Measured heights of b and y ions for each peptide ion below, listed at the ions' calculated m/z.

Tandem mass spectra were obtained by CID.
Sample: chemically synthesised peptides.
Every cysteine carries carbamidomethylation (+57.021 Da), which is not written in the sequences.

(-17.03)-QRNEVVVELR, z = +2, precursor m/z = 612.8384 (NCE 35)
175.119 4 y1+
268.140 10 b2+
288.203 73 y2+
355.185 3 b6++
357.729 2 y6++
382.183 7 b3+
417.246 9 y3+
469.241 1 b8++
479.272 1 y8++
511.226 19 b4+
516.314 13 y4+
557.322 3 y9++
709.363 11 b6+
714.451 19 y6+
808.431 15 b7+
843.493 6 y7+
937.474 100 b8+
957.536 16 y8+
1050.558 10 b9+

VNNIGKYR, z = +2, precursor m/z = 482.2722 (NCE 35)
175.119 7 y1+
214.119 22 b2+
318.695 1 y5++
328.162 23 b3+
338.182 21 y2+
375.716 24 y6++
395.216 2 b7++
432.738 59 y7++
441.246 11 b4+
466.277 9 y3+
498.267 1 b5+
523.299 100 y4+
636.383 22 y5+
750.426 28 y6+
789.425 3 b7+
864.469 3 y7+

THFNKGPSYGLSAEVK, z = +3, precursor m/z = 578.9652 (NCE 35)
223.634 1 y4++
239.114 30 b2+
246.181 21 y2+
250.616 1 b4++
314.664 3 b5++
323.692 3 y6++
343.174 4 b6++
352.203 1 y7++
375.224 5 y3+
386.182 15 b3+
391.701 10 b7++
433.735 14 y8++
435.217 26 b8++
446.261 12 y4+
477.251 3 y9++
500.225 5 b4+
516.749 44 b9++
525.777 23 y10++
533.293 54 y5+
545.259 39 b10++
554.288 19 y11++
601.801 19 b11++
618.335 4 y12++
628.320 18 b5+
645.317 12 b12++
646.377 30 y6+
675.357 12 y13++
680.836 10 b13++
685.342 16 b6+
703.398 100 y7+
745.357 46 b14++
748.891 55 y14++
782.394 2 b7+
794.891 15 b15++
817.420 4 y15++
866.462 33 y8+
869.426 8 b8+
953.494 7 y9+
1032.490 2 b9+
1050.547 1 y10+
1089.511 1 b10+
1107.568 5 y11+

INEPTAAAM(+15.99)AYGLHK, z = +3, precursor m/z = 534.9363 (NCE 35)
228.134 17 b2+
357.177 19 b3+
418.210 1 y7++
453.729 4 y8++
454.277 4 y4+
489.247 8 y9++
524.766 5 y10++
575.290 11 y11++
617.341 2 y5+
623.816 100 y12++
626.314 1 b6+
688.378 72 y6+
697.352 1 b7+
728.848 8 b14++
745.359 71 y14++
835.413 1 y7+
906.450 1 y8+

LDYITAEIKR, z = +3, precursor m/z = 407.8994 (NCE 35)
229.118 13 b2+
359.216 16 y6++
392.182 2 b3+
416.298 9 y3+
497.290 100 y8++
545.341 3 y4+
554.803 41 y9++
717.425 2 y6+

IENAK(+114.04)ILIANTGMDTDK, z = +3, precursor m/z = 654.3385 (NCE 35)
243.134 22 b2+
262.140 7 y2+
335.680 1 b5++
357.177 10 b3+
363.187 8 y3+
384.166 6 y7++
392.222 4 b6++
428.214 16 b4+
441.187 7 y8++
448.764 35 b7++
476.706 14 y9++
478.214 17 y4+
505.306 42 b8++
533.248 32 y10++
540.824 89 b9++
589.790 32 y11++
597.846 44 b10++
609.255 26 y5+
646.332 36 y12++
648.370 6 b11++
666.276 82 y6+
670.352 28 b5+
676.880 10 b12++
742.401 9 b13++
767.324 51 y7+
783.436 30 b6+
799.914 12 b14++
802.919 19 y14++
850.438 14 b15++
859.941 100 y15++
881.367 82 y8+
896.520 56 b7+
907.951 17 b16++
924.462 16 y16++
952.404 50 y9+
1009.604 27 b8+
1065.488 21 y10+
1080.641 13 b9+
1178.572 7 y11+
1194.684 1 b10+
1291.656 1 y12+

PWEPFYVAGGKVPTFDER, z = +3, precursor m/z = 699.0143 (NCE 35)
284.139 13 b2+
304.162 12 y2+
382.682 1 y6++
413.182 13 b3+
524.775 1 y9++
553.285 2 y10++
566.257 2 y4+
588.804 3 y11++
616.809 1 b11++
638.338 3 y12++
657.303 5 b5+
666.343 13 b12++
667.305 5 y5+
719.870 2 y13++
764.357 30 y6+
765.393 10 b14++
793.404 3 y14++
820.366 6 b6+
841.930 100 y15++
863.426 7 y7+
896.441 23 b16++
906.452 73 y16++
919.435 9 b7+
960.962 1 b17++
990.472 2 b8+
991.521 2 y8+
999.491 27 y17++
1048.542 4 y9+
1104.515 1 b10+
1105.564 4 y10+
1176.601 2 y11+
1232.610 2 b11+
1331.678 2 b12+

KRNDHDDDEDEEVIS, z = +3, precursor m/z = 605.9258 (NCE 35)
219.134 4 y2+
620.745 1 b10++
685.266 1 b11++
749.787 13 b12++
799.322 100 b13++
855.864 75 b14++

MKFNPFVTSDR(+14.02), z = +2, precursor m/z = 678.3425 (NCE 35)
260.143 11 b2+
304.162 5 y2+
383.191 1 b6++
391.194 3 y3+
407.211 17 b3+
418.219 8 y7++
432.725 2 b7++
475.241 3 y8++
492.241 21 y4+
521.254 15 b4+
548.775 3 y9++
584.279 1 b10++
591.310 9 y5+
612.822 23 y10++
618.307 9 b5+
738.378 8 y6+
765.375 2 b6+
835.431 100 y7+
864.444 11 b7+
949.474 46 y8+
965.491 4 b8+
1052.523 1 b9+
1096.542 83 y9+
1167.550 11 b10+

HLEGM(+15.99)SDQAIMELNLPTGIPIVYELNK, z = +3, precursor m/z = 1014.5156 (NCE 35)
488.279 1 y8++
503.282 2 y4+
623.856 1 y11++
666.346 8 y5+
671.282 3 b6+
672.382 22 y12++
679.789 4 b12++
728.924 6 y13++
736.331 5 b13++
765.414 5 y6+
785.946 5 y14++
786.309 1 b7+
793.353 9 b14++
842.488 3 y15++
849.895 100 b15++
878.498 4 y7+
898.421 4 b16++
907.009 2 y16++
914.367 3 b8+
948.945 4 b17++
972.529 5 y17++
975.551 72 y8+
977.456 9 b18++
985.404 7 b9+
1029.071 1 y18++
1033.998 18 b19++
1064.590 1 y19++
1082.524 13 b20++
1088.635 6 y9+
1098.488 2 b10+
1128.619 2 y20++
1139.066 3 b21++
1145.656 7 y10+
1186.133 2 y21++
1188.601 10 b22++
1229.529 6 b11+
1246.704 7 y11+
1270.132 6 b23++
1303.166 2 y23++
1331.677 2 y24++
1334.653 4 b24++
1343.757 62 y12+
1358.572 3 b12+
1391.196 2 b25++
1396.198 1 y25++
1448.217 4 b26++
1456.841 5 y13+
1471.656 3 b13+
1570.884 3 y14+
1585.698 4 b14+
1698.783 13 b15+

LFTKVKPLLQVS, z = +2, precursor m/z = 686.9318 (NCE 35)
261.160 9 b2+
333.177 4 y3+
359.237 3 b6++
362.207 7 b3+
442.284 3 y8++
446.261 4 y4+
464.305 3 b8++
490.302 10 b4+
506.332 9 y9++
520.847 4 b9++
556.856 25 y10++
559.345 3 y5+
584.876 29 b10++
589.371 38 b5+
630.390 23 y11++
634.410 100 b11++
656.398 39 y6+
717.466 14 b6+
784.493 26 y7+
814.519 3 b7+
883.561 32 y8+
927.603 12 b8+
1011.656 10 y9+
1040.687 30 b9+
1112.704 12 y10+
1168.745 9 b10+